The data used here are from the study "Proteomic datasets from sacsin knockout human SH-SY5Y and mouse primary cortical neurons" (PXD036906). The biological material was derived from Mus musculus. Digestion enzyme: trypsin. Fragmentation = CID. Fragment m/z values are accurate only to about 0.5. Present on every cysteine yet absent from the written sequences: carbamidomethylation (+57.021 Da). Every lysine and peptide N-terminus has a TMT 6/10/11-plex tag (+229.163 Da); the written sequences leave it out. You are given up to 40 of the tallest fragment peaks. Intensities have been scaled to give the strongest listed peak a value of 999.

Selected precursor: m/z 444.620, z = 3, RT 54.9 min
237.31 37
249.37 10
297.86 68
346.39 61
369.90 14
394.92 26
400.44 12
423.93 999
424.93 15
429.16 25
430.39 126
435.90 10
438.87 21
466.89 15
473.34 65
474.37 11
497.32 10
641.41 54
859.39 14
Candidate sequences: {"VAPPPPAPK": "90%"}
Mods: only the fixed ones
Chemical formula: C58[13C]8H108N12[15N]2O14
Intensity explained: 30%
Bond coverage: 5 of 8
From protein: Arf-GAP with GTPase, ANK repeat and PH domain-containing protein 2 (Agap2, Q3UHD9)
Species: Mus musculus
Precursor neutral mass: 1330.838 Da
What each peak is: y2 = 473.34, y2 2+ = 237.31, y4 = 641.41, b3 = 497.32, b4 2+ = 297.86, b5 2+ = 346.39, b6 2+ = 394.92, b7 2+ = 430.39, prec-H2O 3+ = 438.87, y2 isotope = 474.37